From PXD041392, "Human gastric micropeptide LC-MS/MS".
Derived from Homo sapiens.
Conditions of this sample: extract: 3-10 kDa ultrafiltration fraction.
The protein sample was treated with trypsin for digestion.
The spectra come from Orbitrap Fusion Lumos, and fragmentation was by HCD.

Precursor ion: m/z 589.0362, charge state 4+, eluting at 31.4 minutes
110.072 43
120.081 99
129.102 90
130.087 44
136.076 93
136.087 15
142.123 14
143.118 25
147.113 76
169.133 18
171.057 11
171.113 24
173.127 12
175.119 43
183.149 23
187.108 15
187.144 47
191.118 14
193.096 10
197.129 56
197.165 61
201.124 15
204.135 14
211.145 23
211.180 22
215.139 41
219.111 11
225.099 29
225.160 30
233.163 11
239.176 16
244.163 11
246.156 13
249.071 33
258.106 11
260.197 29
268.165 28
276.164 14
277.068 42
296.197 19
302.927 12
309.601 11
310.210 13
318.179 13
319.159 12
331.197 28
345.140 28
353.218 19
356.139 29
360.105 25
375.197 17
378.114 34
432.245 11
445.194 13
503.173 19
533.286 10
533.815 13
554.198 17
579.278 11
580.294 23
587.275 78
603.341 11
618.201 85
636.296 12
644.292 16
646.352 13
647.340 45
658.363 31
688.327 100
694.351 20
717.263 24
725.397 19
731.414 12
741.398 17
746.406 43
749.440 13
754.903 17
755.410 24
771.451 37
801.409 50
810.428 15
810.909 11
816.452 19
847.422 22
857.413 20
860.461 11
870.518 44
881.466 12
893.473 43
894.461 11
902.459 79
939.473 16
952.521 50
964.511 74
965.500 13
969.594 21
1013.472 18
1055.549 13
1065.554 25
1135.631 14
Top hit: SHMM(ox)DVQGSTQDSAIKDFVLK (leaning, 80%); SHM(ox)MDVQGSTQDSAIKDFVLK (doubtful, 10%)
Source protein: Protein disulfide-isomerase A4 (PDIA4, P13667)
Position in protein: 371-391
Protein's organism: Homo sapiens
Annotation, taking the likeliest candidate: 147.113 = y1 | 260.197 = y2 | 1135.631 = y10 | 754.903 = y14++ | 225.099 = b2 | 356.139 = b3 | 503.173 = b4 | 618.201 = b5 | 309.601 = b5++ | 717.263 = b6 | 129.102 = y1-H2O | 130.087 = y1-NH3 | 603.341 = y5-H2O | 810.428 = y15-NH3++ | 554.198 = b5-CH4SO | 110.072 = imm(H) | 120.081 = imm(F) | 755.410 = y14++ 13C